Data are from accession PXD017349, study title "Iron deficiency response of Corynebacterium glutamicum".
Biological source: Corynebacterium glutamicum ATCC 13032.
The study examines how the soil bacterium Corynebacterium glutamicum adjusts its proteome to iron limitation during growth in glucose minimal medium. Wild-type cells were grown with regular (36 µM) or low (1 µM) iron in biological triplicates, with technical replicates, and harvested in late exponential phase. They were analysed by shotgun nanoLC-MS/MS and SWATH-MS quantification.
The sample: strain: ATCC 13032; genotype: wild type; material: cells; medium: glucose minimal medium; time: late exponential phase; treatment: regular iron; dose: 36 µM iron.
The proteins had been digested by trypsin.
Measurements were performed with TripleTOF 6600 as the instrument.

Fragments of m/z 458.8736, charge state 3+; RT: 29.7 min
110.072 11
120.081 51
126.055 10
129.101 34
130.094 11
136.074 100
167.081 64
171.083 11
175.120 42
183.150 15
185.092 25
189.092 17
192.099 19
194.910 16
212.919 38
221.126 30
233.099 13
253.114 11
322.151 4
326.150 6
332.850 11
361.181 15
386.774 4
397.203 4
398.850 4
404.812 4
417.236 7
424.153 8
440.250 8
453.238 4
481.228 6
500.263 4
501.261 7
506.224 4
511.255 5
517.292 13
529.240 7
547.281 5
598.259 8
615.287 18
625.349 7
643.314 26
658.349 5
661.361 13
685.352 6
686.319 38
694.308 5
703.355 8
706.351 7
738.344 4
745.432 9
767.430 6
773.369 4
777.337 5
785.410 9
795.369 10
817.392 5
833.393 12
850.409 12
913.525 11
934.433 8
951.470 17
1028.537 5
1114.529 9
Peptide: EMYTFADRGER
Estimated confidence: 99%
Next best: none in contention
Theoretical neutral mass: 1373.6034 Da | Intensity explained: 40% | Cleavages seen: 7 of 10 | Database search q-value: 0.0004 | Taxon: Corynebacterium glutamicum | Order taken from the database: E1-M2, A6-D7, G9-E10
Fragment matches: 120.081 is Imm-F | 136.074 is Imm-Y | 175.120 is y1 | 233.099 is a2 | 361.181 is y3 | 424.153 is b3 | 500.263 is y4-NH3 | 517.292 is y4 | 615.287 is y5-NH3 | 686.319 is y6-NH3 | 703.355 is y6 | 833.393 is y7-NH3 | 850.409 is y7 | 934.433 is y8-NH3 | 951.470 is y8 | 1114.529 is y9